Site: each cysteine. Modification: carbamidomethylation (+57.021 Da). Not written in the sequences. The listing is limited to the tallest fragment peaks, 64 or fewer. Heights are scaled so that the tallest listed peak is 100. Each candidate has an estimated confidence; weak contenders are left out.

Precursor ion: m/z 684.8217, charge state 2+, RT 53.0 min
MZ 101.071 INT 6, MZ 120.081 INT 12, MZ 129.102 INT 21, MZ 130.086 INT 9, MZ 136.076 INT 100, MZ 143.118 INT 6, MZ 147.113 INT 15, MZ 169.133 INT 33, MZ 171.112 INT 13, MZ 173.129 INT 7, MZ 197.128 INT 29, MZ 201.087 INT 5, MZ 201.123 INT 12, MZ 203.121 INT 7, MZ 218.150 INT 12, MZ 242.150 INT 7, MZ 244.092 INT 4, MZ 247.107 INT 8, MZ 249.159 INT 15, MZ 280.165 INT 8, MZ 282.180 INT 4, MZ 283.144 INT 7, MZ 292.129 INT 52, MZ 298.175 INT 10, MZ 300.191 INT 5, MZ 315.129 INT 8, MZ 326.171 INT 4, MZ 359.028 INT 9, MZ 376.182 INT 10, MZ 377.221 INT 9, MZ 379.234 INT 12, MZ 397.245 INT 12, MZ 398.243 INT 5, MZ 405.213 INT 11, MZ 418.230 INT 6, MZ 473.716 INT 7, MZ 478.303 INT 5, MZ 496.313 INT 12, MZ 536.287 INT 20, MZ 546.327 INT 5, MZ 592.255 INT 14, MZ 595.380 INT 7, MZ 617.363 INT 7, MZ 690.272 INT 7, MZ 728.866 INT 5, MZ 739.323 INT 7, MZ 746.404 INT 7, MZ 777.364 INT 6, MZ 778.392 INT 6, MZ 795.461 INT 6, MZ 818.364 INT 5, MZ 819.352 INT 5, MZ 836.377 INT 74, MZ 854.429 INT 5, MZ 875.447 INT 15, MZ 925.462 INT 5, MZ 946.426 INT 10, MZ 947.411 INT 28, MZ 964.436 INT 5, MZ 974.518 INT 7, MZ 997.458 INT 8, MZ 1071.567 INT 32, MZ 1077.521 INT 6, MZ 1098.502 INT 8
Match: GAYIQPFSENDK
Conf.: confident, 99%
Also possible: nothing close
Modifications: none
Elemental formula: C61H89N15O21
Calculated mass: 1367.6357 Da
Bond coverage: 7 of 11
Order not shown by the fragments: G1-Y3, S8-E9, N10-D11
Matched peaks: 147.11 -> y1, 376.18 -> y3, 592.26 -> y5, 739.32 -> y6, 836.38 -> y7, 964.44 -> y8, 1077.52 -> y9, 292.13 -> b3, 405.21 -> b4, 129.10 -> y1-H2O, 130.09 -> y1-NH3, 818.36 -> y7-H2O, 819.35 -> y7-NH3, 946.43 -> y8-H2O, 947.41 -> y8-NH3, 473.72 -> y8-H2O^2+, 101.07 -> a2, 377.22 -> a4, 242.15 -> IQ internal, 244.09 -> EN internal, 690.27 -> PFSEND internal, 120.08 -> imm F, 136.08 -> imm Y
Further peaks fit a co-eluting peptide: VPVTVVAENAPVEEAKAEAK [z=3] - 197.13 -> b2, 218.15 -> y2, 397.25 -> b4, 418.23 -> y4, 496.31 -> b5, 546.33 -> y5, 595.38 -> b6, 617.36 -> y6, 746.40 -> y7, 795.46 -> b8, 875.45 -> y8, 974.52 -> y9, 1071.57 -> y10

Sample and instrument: The specimen is from Segatella baroniae B14. Recorded for this sample: strain: B14; material: cells; medium: M2-B. The peptides come from proteins digested with trypsin. The instrument in this experiment was Q Exactive HF; ions were fragmented by HCD.